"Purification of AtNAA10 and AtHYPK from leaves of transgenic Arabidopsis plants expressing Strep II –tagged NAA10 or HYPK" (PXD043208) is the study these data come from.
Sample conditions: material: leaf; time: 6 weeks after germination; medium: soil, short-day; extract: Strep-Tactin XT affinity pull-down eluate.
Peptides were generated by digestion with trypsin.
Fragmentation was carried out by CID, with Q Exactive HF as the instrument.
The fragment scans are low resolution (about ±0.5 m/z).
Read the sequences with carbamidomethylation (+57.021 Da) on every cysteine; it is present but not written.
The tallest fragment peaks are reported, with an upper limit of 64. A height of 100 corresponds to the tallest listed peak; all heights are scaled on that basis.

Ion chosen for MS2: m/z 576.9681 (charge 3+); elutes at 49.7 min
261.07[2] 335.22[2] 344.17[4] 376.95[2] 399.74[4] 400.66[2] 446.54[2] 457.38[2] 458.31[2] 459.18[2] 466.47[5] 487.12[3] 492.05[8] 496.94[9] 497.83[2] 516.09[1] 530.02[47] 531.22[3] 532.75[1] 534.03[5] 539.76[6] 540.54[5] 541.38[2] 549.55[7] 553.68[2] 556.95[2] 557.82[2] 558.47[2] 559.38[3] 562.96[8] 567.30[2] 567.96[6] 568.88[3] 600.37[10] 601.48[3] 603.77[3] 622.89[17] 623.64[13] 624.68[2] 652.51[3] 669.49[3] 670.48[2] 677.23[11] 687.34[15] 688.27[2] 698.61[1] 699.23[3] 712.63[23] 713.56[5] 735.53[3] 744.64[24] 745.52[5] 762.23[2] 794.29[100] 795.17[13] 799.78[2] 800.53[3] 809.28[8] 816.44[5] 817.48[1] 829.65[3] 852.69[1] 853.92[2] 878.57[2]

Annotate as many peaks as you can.
687.34 is y6; 800.53 is y7 +I; 677.23 is y11++; 712.63 is y12++ +A; 794.29 is y13++ +Y; 829.65 is y14++ +A; 669.49 is y6-H2O; 530.02 is y13+++ or y9-H2O++; 670.48 is y6-H2O iso1; 688.27 is y6 iso1

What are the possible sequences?
AAYAEM[Oxidation]LYILDPSKK - 95%

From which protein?
N-terminal acetyltransferase A complex auxiliary subunit NAA15 (NAA15, Q8VZM1), residues 767 to 781; the same sequence is also encoded elsewhere (other genes: 2).

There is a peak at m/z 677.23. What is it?
The peak at m/z 677.23 is the ion y11++, which here means the last 11 residues (EMLYILDPSKK), charge 2+.